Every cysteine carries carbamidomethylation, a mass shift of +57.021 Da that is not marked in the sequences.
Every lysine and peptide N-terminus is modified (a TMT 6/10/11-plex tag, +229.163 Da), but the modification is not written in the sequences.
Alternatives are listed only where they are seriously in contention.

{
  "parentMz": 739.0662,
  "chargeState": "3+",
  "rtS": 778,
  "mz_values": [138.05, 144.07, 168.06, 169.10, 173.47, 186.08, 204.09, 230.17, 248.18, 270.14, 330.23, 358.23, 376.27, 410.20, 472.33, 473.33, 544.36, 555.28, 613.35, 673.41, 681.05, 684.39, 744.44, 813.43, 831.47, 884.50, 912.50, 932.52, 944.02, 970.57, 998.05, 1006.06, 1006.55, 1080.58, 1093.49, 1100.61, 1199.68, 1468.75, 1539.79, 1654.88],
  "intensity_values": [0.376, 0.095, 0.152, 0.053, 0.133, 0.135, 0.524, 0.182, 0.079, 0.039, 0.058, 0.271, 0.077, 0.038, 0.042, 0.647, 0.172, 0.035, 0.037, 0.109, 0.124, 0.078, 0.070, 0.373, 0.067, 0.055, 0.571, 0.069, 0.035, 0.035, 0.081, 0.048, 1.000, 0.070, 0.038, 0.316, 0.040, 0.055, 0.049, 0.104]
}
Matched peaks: y1 (376.27) | y2 (473.33) | y3 (544.36) | y4 (673.41) | y5 (744.44) | y6 (831.47) | y7 (932.52) | y9 (1100.61) | y10 (1199.68) | y15 (1654.88) | b1 (358.23) | b4 (613.35) | b5 (684.39) | b6 (813.43) | b7 (912.50) | b9 (1080.58) | b13 (1468.75) | b14 (1539.79) | a1 (330.23) | a7 (884.50) | oxonium HexNAc fragment (138.05) | oxonium HexNAc fragment (144.07) | oxonium HexNAc-2H2O (168.06) | oxonium HexNAc-H2O (186.08) | oxonium HexNAc (204.09) | Y0²⁺ (1006.55) | internal PA (169.10) | internal PAT (270.14) | internal PTGAEV (555.28) | whole tag (230.17)
Candidate: QPTGAEVPATSAEAPK with O-linked sugar of composition HexNAc1 (+203.079 Da); the site is not settled
How sure: probable, 90%
Neutral mass: 2214.177 Da

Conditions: This sample is of Thermochaetoides thermophila origin. The sample: strain: CGMCC 3.17990; material: mycelium; medium: CCM medium; time: 3 days growth; temperature: 30, 50 and 55 °C mixed in one TMT set; fraction: 9. The protein sample was treated with trypsin for digestion. Note that the data were acquired on Q Exactive Plus with HCD fragmentation.